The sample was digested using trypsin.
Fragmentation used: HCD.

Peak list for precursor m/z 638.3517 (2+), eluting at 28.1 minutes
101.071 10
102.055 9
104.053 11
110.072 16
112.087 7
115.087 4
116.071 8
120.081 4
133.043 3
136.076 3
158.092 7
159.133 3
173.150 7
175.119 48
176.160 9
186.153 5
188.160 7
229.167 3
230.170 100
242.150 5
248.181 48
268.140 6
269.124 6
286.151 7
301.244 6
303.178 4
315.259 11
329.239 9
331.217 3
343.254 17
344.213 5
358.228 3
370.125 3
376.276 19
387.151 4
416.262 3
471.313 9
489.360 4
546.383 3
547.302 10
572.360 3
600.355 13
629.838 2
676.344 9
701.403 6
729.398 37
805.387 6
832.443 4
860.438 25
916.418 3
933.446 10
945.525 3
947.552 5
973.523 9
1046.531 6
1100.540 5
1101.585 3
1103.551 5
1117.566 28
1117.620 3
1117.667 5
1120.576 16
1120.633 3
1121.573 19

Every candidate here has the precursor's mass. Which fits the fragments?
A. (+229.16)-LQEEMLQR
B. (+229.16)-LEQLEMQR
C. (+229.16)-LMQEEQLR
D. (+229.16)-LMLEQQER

Option: A; peptide: (+229.16)-LQEEMLQR.

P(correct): 99%
Peak assignments:
* 175.12 = y1
* 303.18 = y2
* 416.26 = y3
* 547.30 = y4
* 676.34 = y5
* 805.39 = y6
* 933.45 = y7
* 343.25 = b1
* 471.31 = b2
* 600.36 = b3
* 729.40 = b4
* 860.44 = b5
* 973.52 = b6
* 1101.59 = b7
* 158.09 = y1-NH3
* 286.15 = y2-NH3
* 916.42 = y7-NH3
* 315.26 = a1
* 572.36 = a3
* 701.40 = a4
* 832.44 = a5
* 945.53 = a6
* 629.84 = p-NH3 2+
* 387.15 = internal QEE
* 101.07 = immonium Q
* 102.06 = immonium E
* 104.05 = immonium M
* 112.09 = immonium R-NH3
* 230.17 = cleaved tag